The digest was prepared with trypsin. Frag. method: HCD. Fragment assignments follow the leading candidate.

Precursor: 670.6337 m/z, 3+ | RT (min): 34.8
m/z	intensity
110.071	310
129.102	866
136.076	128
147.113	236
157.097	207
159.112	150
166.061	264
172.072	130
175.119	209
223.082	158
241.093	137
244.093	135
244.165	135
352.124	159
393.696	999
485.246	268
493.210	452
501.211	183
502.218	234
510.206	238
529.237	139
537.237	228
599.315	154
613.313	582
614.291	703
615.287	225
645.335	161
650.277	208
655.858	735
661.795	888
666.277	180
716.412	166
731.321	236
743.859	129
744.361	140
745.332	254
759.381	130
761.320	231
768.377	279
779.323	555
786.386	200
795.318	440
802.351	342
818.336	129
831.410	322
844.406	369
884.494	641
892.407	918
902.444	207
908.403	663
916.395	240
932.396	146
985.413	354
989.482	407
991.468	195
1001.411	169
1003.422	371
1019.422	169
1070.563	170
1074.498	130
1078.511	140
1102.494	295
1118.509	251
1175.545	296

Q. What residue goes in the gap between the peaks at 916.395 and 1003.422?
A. The distance between the peaks is 87.027, which fits the residue mass of serine (S), 87.032.

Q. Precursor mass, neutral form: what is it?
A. First m/z − 1.00728, then × 3: 2008.879 Da.

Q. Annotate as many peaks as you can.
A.
mz,ion
147.11,y1
537.24,y4
666.28,y5
795.32,y6
908.40,y7
485.25,b4
614.29,b5
745.33,b6
802.35,b7
916.40,b8
1003.42,b9
502.22,b9++
1102.49,b10
932.40,b16++
129.10,y1-H2O
731.32,y6-CH4SO
844.41,y7-CH4SO
985.41,b9-H2O
493.21,b9-H2O++
1074.50,a10

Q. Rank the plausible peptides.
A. NRDVEMGNSVIEENEM[Oxidation]K
P(correct): 0.99
Next best: none close